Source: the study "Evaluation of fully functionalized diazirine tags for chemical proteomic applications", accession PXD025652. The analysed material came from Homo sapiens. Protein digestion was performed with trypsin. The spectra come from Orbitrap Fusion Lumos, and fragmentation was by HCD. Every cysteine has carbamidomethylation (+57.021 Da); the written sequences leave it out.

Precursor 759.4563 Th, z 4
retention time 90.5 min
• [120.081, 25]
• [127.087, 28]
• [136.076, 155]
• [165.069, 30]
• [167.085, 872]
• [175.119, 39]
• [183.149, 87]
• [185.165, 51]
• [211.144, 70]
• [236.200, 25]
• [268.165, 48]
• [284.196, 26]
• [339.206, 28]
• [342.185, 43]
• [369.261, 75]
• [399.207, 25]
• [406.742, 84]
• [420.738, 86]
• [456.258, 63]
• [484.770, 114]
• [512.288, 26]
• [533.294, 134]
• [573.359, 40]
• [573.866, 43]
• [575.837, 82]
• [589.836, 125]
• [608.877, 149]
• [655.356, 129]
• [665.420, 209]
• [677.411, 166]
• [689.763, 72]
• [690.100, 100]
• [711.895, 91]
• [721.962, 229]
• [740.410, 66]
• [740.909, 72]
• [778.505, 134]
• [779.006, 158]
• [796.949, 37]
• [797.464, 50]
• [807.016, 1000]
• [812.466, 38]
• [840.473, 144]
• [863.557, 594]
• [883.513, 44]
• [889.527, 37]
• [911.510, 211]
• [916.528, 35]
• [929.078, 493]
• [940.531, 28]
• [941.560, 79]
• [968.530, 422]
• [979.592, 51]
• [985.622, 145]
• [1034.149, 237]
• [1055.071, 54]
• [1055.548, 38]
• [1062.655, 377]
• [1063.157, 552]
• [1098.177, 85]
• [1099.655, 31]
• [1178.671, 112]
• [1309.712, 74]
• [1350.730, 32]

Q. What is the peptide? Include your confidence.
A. VIRPPNYAGPLMLGLLLAVIGGLVYLRR (0.99)

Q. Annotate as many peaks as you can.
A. 136.076 (imm(Y)); 175.119 (y1+); 183.149 (int(PL-CO)); 185.165 (a2+); 211.144 (int(PL)); 268.165 (int(GPL)); 284.196 (int(LGL)); 339.206 (b6++); 342.185 (int(PLM)); 369.261 (b3+); 399.207 (int(GPLM)); 420.738 (b7++); 456.258 (b8++); 484.770 (b9++); 512.288 (int(PLMLG)); 533.294 (b10++); 573.359 (y10++); 573.866 (y10++ iso1); 589.836 (b11++); 608.877 (y11++); 655.356 (b12++); 665.420 (y12++); 677.411 (b6+); 689.763 (y19+++); 690.100 (y19+++ iso1); 711.895 (b13++); 721.962 (y13++); 740.410 (b14++); 740.909 (b14++ iso1); 778.505 (y14++); 779.006 (y14++ iso1); 796.949 (b15++); 807.016 (y15++); 840.473 (b7+); 863.557 (y16++); 883.513 (a8+); 889.527 (y25+++); 911.510 (b8+); 916.528 (y8-NH3+); 929.078 (y17++); 940.531 (a9+); 941.560 (y26+++); 968.530 (b9+); 985.622 (y18++); 1034.149 (y19++); 1062.655 (y20++); 1063.157 (y20++ iso1); 1098.177 (y21++); 1099.655 (b22-H2O++); 1178.671 (b11+); 1309.712 (b12+)